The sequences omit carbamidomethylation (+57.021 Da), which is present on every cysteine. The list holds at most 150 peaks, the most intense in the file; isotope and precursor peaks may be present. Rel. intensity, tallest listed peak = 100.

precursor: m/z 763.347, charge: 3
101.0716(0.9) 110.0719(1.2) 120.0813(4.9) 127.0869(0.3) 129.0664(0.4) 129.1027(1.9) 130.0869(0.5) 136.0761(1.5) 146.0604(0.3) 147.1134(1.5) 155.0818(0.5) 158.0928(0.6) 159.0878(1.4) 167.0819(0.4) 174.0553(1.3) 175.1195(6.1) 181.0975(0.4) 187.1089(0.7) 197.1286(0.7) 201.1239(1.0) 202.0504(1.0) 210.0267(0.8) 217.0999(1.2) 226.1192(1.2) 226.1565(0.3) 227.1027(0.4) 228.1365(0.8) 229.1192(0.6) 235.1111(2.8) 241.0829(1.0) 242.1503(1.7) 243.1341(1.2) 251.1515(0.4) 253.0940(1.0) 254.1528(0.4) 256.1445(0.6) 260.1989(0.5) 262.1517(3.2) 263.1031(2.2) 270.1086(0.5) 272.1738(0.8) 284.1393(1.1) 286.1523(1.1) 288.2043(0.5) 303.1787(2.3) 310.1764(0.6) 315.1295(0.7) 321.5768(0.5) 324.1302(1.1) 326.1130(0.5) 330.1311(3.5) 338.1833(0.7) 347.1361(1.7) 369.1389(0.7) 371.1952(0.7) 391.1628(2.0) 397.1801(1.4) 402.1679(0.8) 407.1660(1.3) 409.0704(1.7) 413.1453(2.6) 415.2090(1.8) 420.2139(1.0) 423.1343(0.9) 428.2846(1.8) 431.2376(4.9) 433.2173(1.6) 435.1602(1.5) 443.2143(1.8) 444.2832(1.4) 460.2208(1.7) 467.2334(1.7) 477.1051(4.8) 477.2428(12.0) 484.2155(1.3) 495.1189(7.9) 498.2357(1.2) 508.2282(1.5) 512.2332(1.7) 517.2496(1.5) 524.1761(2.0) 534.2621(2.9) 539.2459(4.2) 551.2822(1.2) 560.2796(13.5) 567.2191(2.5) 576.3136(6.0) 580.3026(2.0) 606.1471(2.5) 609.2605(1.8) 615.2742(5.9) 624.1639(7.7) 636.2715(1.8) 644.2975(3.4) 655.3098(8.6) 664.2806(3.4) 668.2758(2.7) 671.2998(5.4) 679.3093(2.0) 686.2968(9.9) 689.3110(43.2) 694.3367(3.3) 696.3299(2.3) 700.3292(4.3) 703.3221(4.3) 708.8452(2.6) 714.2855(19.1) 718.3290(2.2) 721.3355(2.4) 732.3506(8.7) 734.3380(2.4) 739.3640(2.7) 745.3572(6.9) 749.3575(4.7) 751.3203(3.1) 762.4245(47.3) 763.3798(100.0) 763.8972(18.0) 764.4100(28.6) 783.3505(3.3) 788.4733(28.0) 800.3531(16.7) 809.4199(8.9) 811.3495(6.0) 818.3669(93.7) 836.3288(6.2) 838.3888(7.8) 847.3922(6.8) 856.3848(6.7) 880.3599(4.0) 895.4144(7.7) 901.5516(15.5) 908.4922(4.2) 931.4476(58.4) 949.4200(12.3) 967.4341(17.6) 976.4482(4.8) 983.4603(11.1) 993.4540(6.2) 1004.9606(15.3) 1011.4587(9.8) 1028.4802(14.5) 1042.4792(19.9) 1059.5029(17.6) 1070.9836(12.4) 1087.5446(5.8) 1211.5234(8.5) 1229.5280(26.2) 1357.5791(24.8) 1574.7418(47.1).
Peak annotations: 175.1195 is y(1) +R, 303.1787 is y(2) +Q, 431.2376 is y(3) +Q, 560.2796 is y(4) +E, 818.3669 is y(6) +EE, 931.4476 is y(7) +L, 1059.5029 is y(8) +Q, 1574.7418 is y(12), 1070.9836 is y(17)++, 263.1031 is b(2) +FD, 391.1628 is b(3) +Q, 714.2855 is b(6) +ADH, 811.3495 is b(7) +P, 1011.4587 is b(9) +SL, 1229.5280 is b(10) +W[Dioxidation], 615.2742 is b(10)++, 1357.5791 is b(11) +Q, 800.3531 is b(13)++ +LE, 158.0928 is y(1)-NH3, 286.1523 is y(2)-NH3, 1042.4792 is y(8)-NH3, 847.3922 is y(13)-H2O++, 1004.9606 is y(16)-NH3++, 880.3599 is b(8)-H2O, 993.4540 is b(9)-H2O, 1211.5234 is b(10)-H2O, 235.1111 is a(2), 983.4603 is a(9), 201.1239 is int. SL, 242.1503 is int. QL, 243.1341 is int. LE, 253.0940 is int. DH, 315.1295 is int. DQA, 324.1302 is int. ADH, 347.1361 is int. W[Dioxidation]Q, 371.1952 is int. QLE, 460.2208 is int. LW[Dioxidation]Q, 101.0716 is immonium Q, 110.0719 is immonium H, 120.0813 is immonium F
Best match: FDQADHPSLW[Dioxidation]QLEEEQQR, probability 0.90
Mods: dioxidation on W10
Theoretical neutral mass: 2287.0142 Da
Explained intensity: 44%
Protein match: Putative ubiquinol cytochrome c oxidoreductase (BN1205_011400, V4ZBR1)
Location: 185-202
Neutral mass: 2287.019 Da
Residues whose order the peaks leave open: A4-H6, S8-L9

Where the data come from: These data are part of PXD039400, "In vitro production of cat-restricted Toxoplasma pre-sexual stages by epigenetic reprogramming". The study covers Homo sapiens and Toxoplasma gondii RH. Recorded for this sample: strain: RH AP2XII-1 mAID / AP2XI-2 mAID; material: infected human foreskin fibroblast cells; genotype: AP2XII-1 and AP2XI-2 conditional double knockdown (auxin-inducible degron); treatment: indole-3-acetic acid (AP2 depletion); time: 48 h; medium: DMEM with 10% fetal bovine serum. Protease for the digest: trypsin. The peptides were measured on Q Exactive HF.